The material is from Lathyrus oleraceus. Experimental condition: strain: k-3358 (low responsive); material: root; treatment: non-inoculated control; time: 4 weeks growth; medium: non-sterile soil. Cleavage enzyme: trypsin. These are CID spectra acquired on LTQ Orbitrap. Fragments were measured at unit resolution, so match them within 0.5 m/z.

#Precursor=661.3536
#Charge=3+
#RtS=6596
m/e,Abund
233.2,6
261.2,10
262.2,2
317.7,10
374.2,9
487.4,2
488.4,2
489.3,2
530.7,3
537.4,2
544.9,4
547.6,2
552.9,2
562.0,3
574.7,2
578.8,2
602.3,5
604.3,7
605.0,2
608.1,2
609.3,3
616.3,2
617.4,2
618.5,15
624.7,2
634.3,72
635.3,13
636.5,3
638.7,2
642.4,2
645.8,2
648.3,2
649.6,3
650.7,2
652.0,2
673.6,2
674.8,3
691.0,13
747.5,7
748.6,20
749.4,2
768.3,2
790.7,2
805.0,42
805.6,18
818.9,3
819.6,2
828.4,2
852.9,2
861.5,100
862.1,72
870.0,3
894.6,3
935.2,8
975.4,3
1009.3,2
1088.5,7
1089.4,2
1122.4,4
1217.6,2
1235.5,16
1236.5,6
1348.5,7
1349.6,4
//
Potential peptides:
- LFILDYHDAFIPYLNK | 99%
Molecular formula: C98H140N20O24
Theoretical neutral mass: 1981.0349 Da
Precursor error: +2.0 ppm
Bonds covered: 7 of 15
Peak assignments:
233.2	a2
261.2	y2 or b2
317.7	y5++
374.2	y3 or b3
537.4	y4
544.9	b9++
602.3	b5
616.3	y5-H2O
618.5	b10++
634.3	y5
635.3	y5 iso1
674.8	b11++
691.0	y11++
748.6	y12++
805.0	y13++ or b13++
861.5	y14++ or b14++
894.6	y7
935.2	y15++
1088.5	b9
1089.4	b9 iso1
1235.5	b10
1236.5	b10 iso1
1348.5	b11
1349.6	b11 iso1